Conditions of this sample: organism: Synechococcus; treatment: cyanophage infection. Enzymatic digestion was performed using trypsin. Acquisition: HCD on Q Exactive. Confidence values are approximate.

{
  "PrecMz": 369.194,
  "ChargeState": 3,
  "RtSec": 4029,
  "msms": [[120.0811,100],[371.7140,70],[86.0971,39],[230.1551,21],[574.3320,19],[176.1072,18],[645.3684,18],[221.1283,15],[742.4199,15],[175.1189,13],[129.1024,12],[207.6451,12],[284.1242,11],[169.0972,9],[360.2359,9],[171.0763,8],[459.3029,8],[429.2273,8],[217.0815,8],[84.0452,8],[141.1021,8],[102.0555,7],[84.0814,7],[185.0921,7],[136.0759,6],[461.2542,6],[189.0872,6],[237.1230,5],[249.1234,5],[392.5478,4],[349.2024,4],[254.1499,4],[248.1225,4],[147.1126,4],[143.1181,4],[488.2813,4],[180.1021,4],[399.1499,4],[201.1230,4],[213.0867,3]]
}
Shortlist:
- FTDPADVK[+57.0215]R: 0.90
Formula: C48H76N14O16
Backbone bonds with an ion: 7 of 8
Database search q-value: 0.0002
Measured neutral mass: 1104.560 Da
Order not fixed by the main ion series: F1-T2
Peak annotations: 120.0811 F immonium, 371.7140 y6^2, 230.1551 y3^2, 574.3320 y4, 645.3684 y5, 221.1283 a2, 742.4199 y6, 175.1189 y1, 284.1242 DPA internal, 169.0972 PA internal, 360.2359 y2, 459.3029 y3, 429.2273 y7^2, 217.0815 TD internal, 141.1021 PA-CO internal, 185.0921 DP-CO internal, 189.0872 TD-CO internal, 249.1234 b2, 399.1499 DPAD internal, 213.0867 DP internal